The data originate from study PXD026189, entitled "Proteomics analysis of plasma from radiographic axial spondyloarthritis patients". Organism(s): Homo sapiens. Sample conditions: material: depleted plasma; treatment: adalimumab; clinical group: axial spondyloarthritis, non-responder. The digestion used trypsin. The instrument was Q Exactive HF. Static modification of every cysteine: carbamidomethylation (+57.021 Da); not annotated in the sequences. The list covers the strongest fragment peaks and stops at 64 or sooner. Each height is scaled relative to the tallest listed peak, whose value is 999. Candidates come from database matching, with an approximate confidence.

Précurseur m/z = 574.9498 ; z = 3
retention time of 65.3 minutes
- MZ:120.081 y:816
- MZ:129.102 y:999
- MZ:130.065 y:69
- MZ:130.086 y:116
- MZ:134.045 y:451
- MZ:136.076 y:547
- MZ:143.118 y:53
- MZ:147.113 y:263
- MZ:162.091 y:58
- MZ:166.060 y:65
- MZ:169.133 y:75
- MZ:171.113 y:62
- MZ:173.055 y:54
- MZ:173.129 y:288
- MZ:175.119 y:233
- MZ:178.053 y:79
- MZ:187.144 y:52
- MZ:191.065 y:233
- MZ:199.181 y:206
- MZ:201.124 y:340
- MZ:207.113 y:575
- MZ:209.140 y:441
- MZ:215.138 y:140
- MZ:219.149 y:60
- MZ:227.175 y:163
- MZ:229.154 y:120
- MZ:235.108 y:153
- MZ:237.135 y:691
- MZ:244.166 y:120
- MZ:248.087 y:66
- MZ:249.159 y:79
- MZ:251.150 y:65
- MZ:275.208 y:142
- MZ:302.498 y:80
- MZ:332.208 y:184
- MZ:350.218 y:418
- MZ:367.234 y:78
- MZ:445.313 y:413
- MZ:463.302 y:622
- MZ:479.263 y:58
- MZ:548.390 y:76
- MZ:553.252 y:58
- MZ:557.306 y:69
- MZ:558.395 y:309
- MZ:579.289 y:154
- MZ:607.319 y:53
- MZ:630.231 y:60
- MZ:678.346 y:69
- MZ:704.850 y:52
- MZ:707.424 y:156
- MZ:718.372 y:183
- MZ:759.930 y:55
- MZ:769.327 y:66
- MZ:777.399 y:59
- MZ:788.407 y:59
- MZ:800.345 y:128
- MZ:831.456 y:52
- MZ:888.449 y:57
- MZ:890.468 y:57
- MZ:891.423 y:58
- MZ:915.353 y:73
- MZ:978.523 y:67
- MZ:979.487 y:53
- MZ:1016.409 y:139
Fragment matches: 134.045 is y1 +D, 191.065 is y2 +G, 248.087 is y3 +G, 630.231 is y6 +HNM, 800.345 is y8 +GL, 915.353 is y9 +D, 1016.409 is y10 +T, 237.135 is b2 +HV, 350.218 is b3 +I, 463.302 is b4 +I, 707.424 is b6 +LM, 173.055 is y2-H2O, 332.208 is b3-H2O, 209.140 is a2
Peptide matches:
1. HVIILMTDGLHNMGGD: very high, 99%
Elemental formula: C73H119N21O23S2; Mass error: +2.7 ppm; Cleavages seen: 10 of 15; Protein match: Complement factor B (CFB, P00751); Residues: 382-397; Neutral mass: 1721.828 Da; Cleavage: one end was not made by the enzyme; Order not fixed by the main ion series: H1-V2, L5-M6, G9-L10, H11-M13